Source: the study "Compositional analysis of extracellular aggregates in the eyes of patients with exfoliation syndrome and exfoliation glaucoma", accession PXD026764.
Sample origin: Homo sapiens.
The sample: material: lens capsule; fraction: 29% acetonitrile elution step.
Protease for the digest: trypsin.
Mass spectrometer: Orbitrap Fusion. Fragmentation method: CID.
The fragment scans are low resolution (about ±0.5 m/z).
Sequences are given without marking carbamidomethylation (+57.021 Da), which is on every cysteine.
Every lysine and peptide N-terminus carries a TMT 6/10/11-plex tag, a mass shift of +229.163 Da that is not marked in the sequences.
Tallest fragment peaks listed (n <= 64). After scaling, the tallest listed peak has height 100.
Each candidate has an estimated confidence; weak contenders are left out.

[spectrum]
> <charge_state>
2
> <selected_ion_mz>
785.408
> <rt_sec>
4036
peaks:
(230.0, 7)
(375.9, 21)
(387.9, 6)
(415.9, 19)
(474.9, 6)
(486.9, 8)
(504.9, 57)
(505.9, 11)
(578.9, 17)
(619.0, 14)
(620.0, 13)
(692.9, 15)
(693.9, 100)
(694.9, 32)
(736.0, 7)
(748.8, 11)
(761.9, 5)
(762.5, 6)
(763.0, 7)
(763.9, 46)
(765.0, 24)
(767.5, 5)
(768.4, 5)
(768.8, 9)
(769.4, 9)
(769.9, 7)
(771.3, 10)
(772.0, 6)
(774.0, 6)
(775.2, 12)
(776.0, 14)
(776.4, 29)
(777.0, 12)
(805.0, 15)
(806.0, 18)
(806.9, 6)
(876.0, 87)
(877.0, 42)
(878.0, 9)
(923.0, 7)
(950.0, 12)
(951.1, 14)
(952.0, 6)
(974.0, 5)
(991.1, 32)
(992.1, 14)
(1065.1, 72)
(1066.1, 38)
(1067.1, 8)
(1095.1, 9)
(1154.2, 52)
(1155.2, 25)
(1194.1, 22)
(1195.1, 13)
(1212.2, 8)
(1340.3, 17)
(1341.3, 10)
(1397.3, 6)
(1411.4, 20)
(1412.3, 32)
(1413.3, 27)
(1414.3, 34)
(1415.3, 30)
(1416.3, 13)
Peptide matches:
1. WYN[+0.9840]AWNEK	probable
2. WYNAWN[+0.9840]EK	outside chance
The site of the modification is ambiguous.
Calculated mass: 1568.8029 Da | Matched intensity: 58% | Cleavages seen: 7 of 7 | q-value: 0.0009
Peak assignments, taking the likeliest candidate:
- 375.9: y1
- 387.9: a1
- 415.9: b1
- 504.9: y2
- 505.9: y2 iso1
- 578.9: b2
- 619.0: y3
- 693.9: b3
- 694.9: b3 iso1
- 776.0: precursor-H2O 2+
- 805.0: y4
- 876.0: y5
- 877.0: y5 iso1
- 923.0: a5
- 951.1: b5
- 952.0: b5 iso1
- 974.0: y6-NH3
- 991.1: y6
- 992.1: y6 iso1
- 1065.1: b6
- 1066.1: b6 iso1
- 1154.2: y7
- 1155.2: y7 iso1
- 1194.1: b7
- 1195.1: b7 iso1